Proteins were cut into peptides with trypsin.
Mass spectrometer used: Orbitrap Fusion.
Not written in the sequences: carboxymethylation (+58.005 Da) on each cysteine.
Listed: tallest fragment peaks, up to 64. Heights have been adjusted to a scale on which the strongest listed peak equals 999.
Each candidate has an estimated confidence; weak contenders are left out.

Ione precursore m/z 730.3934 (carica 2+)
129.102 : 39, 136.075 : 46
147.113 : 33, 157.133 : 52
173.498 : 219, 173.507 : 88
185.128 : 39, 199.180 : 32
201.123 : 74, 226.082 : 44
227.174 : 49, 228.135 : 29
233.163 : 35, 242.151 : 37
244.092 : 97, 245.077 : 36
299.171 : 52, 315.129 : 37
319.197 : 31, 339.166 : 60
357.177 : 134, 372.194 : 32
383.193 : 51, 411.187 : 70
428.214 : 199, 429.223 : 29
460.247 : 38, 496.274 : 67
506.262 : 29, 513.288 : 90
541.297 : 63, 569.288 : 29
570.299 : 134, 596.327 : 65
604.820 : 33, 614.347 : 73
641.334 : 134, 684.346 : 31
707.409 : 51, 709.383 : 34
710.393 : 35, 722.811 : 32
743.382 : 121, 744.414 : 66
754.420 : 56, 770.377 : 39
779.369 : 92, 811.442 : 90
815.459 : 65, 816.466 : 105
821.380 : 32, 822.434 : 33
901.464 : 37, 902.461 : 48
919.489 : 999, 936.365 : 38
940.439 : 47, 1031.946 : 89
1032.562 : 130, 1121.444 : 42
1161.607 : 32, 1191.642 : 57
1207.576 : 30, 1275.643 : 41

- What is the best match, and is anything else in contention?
  1) LANELPDLFQTAK	confident

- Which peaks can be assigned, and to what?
  y1 147.113, y3 319.197, y6 707.409, y7 822.434, y8 919.489, y8++ 460.247, y9 1032.562, y10 1161.607, b2 185.128, b3 299.171, b4 428.214, b5 541.297, y1-H2O 129.102, y2-NH3 201.123, y8-NH3 902.461, b4-NH3 411.187, a2 157.133, internal NE-H2O 226.082, internal NE 244.092, internal ANE 315.129, internal NEL-H2O 339.166, internal NEL 357.177

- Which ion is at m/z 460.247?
  At m/z 460.247: y8++, corresponding to the last 8 residues (PDLFQTAK), charge 2+.

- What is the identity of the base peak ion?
  m/z: 919.489 | Ion: y8 | Description: the last 8 residues (PDLFQTAK), charge 1+

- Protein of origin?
  Tight junction protein 2 (TJP2, A0A8D1VM81), residues 761 to 773; number of other genes with the same peptide: 5.